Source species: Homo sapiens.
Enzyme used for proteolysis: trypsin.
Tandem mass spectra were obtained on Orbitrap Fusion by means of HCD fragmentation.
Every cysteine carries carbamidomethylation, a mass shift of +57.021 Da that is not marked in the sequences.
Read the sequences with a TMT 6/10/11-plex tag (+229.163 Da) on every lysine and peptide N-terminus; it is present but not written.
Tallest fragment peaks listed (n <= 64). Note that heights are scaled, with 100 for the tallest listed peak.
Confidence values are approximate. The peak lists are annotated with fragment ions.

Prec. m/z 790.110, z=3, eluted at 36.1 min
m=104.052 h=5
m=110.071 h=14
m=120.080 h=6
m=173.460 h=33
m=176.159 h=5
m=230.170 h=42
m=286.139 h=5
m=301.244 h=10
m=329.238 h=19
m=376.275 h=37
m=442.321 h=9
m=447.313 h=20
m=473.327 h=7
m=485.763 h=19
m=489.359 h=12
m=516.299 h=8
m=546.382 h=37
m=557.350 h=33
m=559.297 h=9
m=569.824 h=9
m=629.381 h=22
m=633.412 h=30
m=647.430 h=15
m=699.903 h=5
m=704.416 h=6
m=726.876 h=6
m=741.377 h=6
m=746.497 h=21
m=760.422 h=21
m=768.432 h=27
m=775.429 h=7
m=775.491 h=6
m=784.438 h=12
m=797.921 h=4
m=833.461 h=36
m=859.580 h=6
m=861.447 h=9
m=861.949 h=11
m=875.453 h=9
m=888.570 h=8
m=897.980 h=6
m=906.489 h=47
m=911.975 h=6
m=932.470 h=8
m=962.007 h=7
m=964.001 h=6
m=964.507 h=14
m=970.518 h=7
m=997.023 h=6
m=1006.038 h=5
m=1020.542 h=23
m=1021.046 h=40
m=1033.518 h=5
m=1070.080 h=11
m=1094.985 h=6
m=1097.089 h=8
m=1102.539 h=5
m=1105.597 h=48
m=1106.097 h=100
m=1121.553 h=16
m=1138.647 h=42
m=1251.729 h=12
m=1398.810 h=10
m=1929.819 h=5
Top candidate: not identified
Measured neutral mass: 2367.308 Da